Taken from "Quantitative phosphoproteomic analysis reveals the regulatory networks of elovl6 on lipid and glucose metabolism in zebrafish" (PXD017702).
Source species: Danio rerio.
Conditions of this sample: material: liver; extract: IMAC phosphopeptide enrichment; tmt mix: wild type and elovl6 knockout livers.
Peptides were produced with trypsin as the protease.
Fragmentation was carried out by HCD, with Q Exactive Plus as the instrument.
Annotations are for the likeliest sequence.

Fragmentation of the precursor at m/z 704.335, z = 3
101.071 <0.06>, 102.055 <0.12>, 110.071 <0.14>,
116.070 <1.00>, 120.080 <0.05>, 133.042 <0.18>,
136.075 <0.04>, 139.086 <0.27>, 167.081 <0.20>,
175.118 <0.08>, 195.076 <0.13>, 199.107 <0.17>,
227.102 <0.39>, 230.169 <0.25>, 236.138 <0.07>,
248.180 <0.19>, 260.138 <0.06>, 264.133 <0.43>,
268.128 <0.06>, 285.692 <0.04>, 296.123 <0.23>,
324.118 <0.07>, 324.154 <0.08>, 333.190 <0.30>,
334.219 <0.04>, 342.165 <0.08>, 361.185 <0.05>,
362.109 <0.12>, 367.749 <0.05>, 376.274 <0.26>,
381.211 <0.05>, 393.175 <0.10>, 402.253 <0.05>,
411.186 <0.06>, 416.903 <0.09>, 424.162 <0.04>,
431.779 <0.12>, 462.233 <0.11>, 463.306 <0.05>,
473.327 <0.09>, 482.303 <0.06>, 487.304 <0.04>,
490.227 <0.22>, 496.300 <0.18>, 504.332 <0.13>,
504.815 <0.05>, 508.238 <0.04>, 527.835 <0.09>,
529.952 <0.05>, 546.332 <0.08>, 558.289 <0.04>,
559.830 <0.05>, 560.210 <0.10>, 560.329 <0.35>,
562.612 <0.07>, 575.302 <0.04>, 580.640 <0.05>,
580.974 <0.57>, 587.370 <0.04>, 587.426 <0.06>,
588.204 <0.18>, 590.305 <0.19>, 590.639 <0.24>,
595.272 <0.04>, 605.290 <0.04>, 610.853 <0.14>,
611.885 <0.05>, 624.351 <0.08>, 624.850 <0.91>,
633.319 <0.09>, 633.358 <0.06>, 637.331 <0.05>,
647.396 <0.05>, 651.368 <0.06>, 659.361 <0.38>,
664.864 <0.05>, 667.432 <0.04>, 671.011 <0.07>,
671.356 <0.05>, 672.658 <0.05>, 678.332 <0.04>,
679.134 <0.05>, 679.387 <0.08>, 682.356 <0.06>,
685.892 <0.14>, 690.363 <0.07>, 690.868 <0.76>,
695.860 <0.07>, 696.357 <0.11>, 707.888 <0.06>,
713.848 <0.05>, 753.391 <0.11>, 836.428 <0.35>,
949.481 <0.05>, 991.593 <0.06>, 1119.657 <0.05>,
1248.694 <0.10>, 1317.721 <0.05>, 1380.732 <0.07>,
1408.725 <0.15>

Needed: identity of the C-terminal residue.
P, proline.

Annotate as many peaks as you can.
immonium Q at 101.071, immonium E at 102.055, y1 at 116.070, immonium F at 120.080, immonium C(cam) at 133.042, y2-H2O at 227.102, intact tag at 230.169, y3-H2O at 324.154, y3 at 342.165, int. PPS(+79.97) at 362.109, b2(2+) at 367.749, y4-H3PO4 at 411.186, b3(2+) at 431.779, b4(2+) at 496.300, y5-H3PO4 at 508.238, b5(2+) at 560.329, b1 at 587.426, y5-H2O at 588.204, y6-H3PO4 at 605.290, b6(2+) at 624.850, b7-H2O(2+) at 695.860, b7-NH3(2+) at 696.357, b8(2+) at 753.391, b10-H3PO4(2+) at 836.428, b12-H3PO4(2+) at 949.481, b4 at 991.593, b5 at 1119.657, b6 at 1248.694, a7 at 1380.732, b7 at 1408.725

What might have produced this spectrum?
(+229.16)-K(+229.16)FQEQEC(+57.02)PPS(+79.97)PEP
How sure: very strong, 99%